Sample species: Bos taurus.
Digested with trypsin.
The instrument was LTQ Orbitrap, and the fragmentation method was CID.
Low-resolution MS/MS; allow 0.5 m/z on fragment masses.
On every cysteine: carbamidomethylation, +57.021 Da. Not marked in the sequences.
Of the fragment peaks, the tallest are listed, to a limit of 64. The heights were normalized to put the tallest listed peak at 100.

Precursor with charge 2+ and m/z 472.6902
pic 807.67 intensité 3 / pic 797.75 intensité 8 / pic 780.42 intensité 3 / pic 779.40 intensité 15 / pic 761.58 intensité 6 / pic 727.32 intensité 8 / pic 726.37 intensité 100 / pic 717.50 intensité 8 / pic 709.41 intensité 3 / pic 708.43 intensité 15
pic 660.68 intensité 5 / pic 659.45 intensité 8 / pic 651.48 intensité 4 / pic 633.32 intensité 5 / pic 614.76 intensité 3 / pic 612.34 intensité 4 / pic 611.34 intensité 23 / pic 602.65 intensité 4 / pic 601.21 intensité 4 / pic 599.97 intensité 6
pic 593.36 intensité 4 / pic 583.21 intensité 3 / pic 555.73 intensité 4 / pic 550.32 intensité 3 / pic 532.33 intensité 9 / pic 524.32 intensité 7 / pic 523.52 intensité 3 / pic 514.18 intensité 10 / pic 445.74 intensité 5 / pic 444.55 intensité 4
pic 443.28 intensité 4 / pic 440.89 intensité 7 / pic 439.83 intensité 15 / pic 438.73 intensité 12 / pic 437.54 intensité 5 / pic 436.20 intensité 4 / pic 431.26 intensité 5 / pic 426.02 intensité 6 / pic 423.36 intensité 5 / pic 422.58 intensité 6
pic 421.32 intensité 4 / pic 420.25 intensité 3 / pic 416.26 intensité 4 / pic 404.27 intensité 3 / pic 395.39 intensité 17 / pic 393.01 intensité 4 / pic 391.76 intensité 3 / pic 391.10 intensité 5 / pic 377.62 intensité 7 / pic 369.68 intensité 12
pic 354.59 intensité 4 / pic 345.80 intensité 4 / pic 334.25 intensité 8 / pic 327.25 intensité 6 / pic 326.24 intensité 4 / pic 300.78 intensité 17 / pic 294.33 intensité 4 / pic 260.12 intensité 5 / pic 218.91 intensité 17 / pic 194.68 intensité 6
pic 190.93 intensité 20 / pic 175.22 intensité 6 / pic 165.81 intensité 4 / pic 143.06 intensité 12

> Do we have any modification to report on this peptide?
Yes. The peptide carries the following: oxidation on M8.

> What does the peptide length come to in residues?
A total of 8 residues.

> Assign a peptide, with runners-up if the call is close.
SMDSETKM[Oxidation] 0.99

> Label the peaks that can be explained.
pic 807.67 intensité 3 none / pic 797.75 intensité 8 none / pic 780.42 intensité 3 b7 13C / pic 779.40 intensité 15 b7 / pic 761.58 intensité 6 none / pic 727.32 intensité 8 y6 13C / pic 726.37 intensité 100 y6 / pic 717.50 intensité 8 none / pic 709.41 intensité 3 none / pic 708.43 intensité 15 y6-H2O
pic 660.68 intensité 5 none / pic 659.45 intensité 8 none / pic 651.48 intensité 4 none / pic 633.32 intensité 5 b6-H2O / pic 614.76 intensité 3 none / pic 612.34 intensité 4 y5 13C / pic 611.34 intensité 23 y5 / pic 602.65 intensité 4 none / pic 601.21 intensité 4 none / pic 599.97 intensité 6 none
pic 593.36 intensité 4 y5-H2O / pic 583.21 intensité 3 none / pic 555.73 intensité 4 none / pic 550.32 intensité 3 b5 / pic 532.33 intensité 9 b5-H2O / pic 524.32 intensité 7 y4 / pic 523.52 intensité 3 none / pic 514.18 intensité 10 none / pic 445.74 intensité 5 none / pic 444.55 intensité 4 none
pic 443.28 intensité 4 none / pic 440.89 intensité 7 none / pic 439.83 intensité 15 none / pic 438.73 intensité 12 none / pic 437.54 intensité 5 none / pic 436.20 intensité 4 none / pic 431.26 intensité 5 none / pic 426.02 intensité 6 none / pic 423.36 intensité 5 none / pic 422.58 intensité 6 none
pic 421.32 intensité 4 none / pic 420.25 intensité 3 none / pic 416.26 intensité 4 none / pic 404.27 intensité 3 none / pic 395.39 intensité 17 y3 / pic 393.01 intensité 4 none / pic 391.76 intensité 3 none / pic 391.10 intensité 5 none / pic 377.62 intensité 7 none / pic 369.68 intensité 12 none
pic 354.59 intensité 4 none / pic 345.80 intensité 4 none / pic 334.25 intensité 8 b3 / pic 327.25 intensité 6 none / pic 326.24 intensité 4 none / pic 300.78 intensité 17 none / pic 294.33 intensité 4 y2 / pic 260.12 intensité 5 none / pic 218.91 intensité 17 none / pic 194.68 intensité 6 none
pic 190.93 intensité 20 none / pic 175.22 intensité 6 none / pic 165.81 intensité 4 none / pic 143.06 intensité 12 none

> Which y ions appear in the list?
y2, y3, y4, y5 and y6.

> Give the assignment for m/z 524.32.
The peak at m/z 524.32 is assigned to y4, which represents the last 4 residues (ETKM), charge 1+.